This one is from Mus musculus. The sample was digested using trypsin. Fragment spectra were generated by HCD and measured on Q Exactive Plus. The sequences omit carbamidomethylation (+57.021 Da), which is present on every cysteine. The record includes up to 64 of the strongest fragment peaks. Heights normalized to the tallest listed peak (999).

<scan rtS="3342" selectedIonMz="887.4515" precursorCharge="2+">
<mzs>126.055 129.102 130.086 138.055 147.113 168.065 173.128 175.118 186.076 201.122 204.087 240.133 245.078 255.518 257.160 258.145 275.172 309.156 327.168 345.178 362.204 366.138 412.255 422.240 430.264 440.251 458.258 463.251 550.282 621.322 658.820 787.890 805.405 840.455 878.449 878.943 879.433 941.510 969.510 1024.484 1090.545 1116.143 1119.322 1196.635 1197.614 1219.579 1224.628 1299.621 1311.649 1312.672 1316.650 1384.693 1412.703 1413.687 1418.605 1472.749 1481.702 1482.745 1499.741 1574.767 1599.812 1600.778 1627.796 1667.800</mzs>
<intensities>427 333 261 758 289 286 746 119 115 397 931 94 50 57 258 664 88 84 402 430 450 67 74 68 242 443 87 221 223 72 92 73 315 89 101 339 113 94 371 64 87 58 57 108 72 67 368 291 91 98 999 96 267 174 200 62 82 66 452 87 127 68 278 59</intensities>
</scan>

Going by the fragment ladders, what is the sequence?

The precursor m/z of 887.4515 at charge 2+ translates to a neutral mass of 1772.888 Da.

Beginning at water plus a proton (19.018), read the y ions from the C-terminus:
y1 147.113: +128.095 = K
y2 275.172: +128.059 = Q
y3 362.204: +87.032 = S
y4 463.251: +101.047 = T
y5 550.282: +87.031 = S
y6 621.322: +71.040 = A
y8 805.405: +184.083 = possibly P + S (order not shown)
y10 1090.545: +285.140 = possibly E + R, or V + W (order not shown)
y11 1219.579: +129.034 = E
y12 1316.650: +97.071 = P
Delta (MH+ - last y): 457.25 = unidentified residues

b series (read from the N-terminus; start 1.007, a proton):
b2 201.122: +200.115 = possibly L/I + S, or T + V (order not shown)
b3 258.145: +57.023 = G
b4 345.178: +87.033 = S
b5 458.258: +113.080 = L/I
b? 840.455: +382.197 = unidentified residues
b? 969.510: +129.055 = E
b? 1224.628: +255.118 = unidentified residues
b? 1311.649: +87.021 = S
b? 1412.703: +101.054 = T
b? 1499.741: +87.038 = S
b? 1627.796: +128.055 = Q
From the last b ion to the whole peptide (MH+, less water): 128.09 = K

Between the cleavages of b 840.455 and y 1090.545, by the precursor mass: 156.10 = R

So far the sequence reads [200.115 Da]GSLPERE[184.083 Da]ASTSQK, with masses in place of the unread parts. L = Leu or Ile.

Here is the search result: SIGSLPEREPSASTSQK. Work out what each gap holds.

200.115 = SI (calculated 200.116)
184.083 = PS (calculated 184.085)
The peptide's calculated mass is 1772.890 Da.

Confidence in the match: 0.99
What each peak is:
| m/z | ion |
|---|---|
| 129.102 | y1-H2O |
| 130.086 | y1-NH3 |
| 147.113 | y1 |
| 173.128 | a2 |
| 201.122 | b2 |
| 240.133 | b3-H2O |
| 257.160 | y2-H2O |
| 258.145 | b3 |
| 275.172 | y2 |
| 327.168 | b4-H2O |
| 345.178 | b4 |
| 362.204 | y3 |
| 430.264 | a5 |
| 440.251 | b5-H2O |
| 458.258 | b5 |
| 463.251 | y4 |
| 550.282 | y5 |
| 621.322 | y6 |
| 658.820 | y12 2+ |
| 805.405 | y8 |
| 840.455 | b8 |
| 878.449 | prec-H2O 2+ |
| 878.943 | prec-NH3 2+ |
| 941.510 | a9 |
| 969.510 | b9 |
| 1090.545 | y10 |
| 1219.579 | y11 |
| 1224.628 | b12 |
| 1299.621 | y12-NH3 |
| 1311.649 | b13 |
| 1316.650 | y12 |
| 1412.703 | b14 |
| 1481.702 | b15-H2O |
| 1499.741 | b15 |
| 1627.796 | b16 |